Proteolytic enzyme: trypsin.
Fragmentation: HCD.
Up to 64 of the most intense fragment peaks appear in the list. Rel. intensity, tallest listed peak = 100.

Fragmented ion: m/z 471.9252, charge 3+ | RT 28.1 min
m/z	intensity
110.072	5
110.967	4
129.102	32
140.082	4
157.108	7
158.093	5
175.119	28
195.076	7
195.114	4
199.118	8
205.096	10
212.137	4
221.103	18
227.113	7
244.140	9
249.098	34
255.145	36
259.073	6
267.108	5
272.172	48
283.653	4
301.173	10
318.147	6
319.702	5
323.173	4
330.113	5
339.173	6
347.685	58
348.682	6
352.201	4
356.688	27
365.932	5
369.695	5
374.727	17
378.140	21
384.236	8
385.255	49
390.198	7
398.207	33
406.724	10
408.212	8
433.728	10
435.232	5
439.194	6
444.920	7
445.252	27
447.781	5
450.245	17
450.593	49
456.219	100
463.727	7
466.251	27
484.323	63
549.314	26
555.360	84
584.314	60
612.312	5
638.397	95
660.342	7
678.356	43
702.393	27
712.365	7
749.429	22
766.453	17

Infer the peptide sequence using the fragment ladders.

Taking the precursor at m/z 471.9252 with its charge of 3+, we get a neutral mass of 1412.754 Da.

The y ions, taken from the C-terminus, build up from water plus a proton (19.018):
y1 175.119: +156.101 = R
y2 272.172: +97.053 = P
y3 385.255: +113.083 = L/I
y4 484.323: +99.068 = V
y5 555.360: +71.037 = A
y6 702.393: +147.033 = M(+15.99)
Going from the last y ion to the whole peptide (MH+): 711.37 = unidentified residues

In the b series, reading runs from the N-terminus and begins at a proton (1.007):
b2 244.140: +243.133 = possibly D + K, or R + S
b4 456.219: +212.079 = possibly D + P
b5 584.314: +128.095 = K
b6 712.365: +128.051 = Q

What the steps support is (243.133 Da)(212.079 Da)KQM[Oxidation]AVLPR; they leave the rest open. L is written for L/I.

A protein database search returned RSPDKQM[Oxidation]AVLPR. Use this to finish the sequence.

243.133 = RS (calculated 243.133)
212.079 = PD (calculated 212.080)
Whole peptide: calculated 1412.756 Da, measured 1412.754.

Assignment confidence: 99%
Explained peaks:
  456.219 b(4)
  638.397 y(6)-64
  555.360 y(5)
  484.323 y(4)
  584.314 b(5)
  347.685 b(6)-18^2+
  385.255 y(3)
  450.593 p-64^3+
  272.172 y(2)
  255.145 y(2)-17
  175.119 y(1)
  702.393 y(6)
  466.251 p-17^3+
  356.688 b(6)^2+
  766.453 y(7)-64
  244.140 b(2)
  227.113 b(2)-17
  712.365 b(6)
  157.108 y(1)-18
  318.147 int. M[Oxidation]AV
  439.194 b(4)-17
  158.093 y(1)-17
  283.653 b(5)-18^2+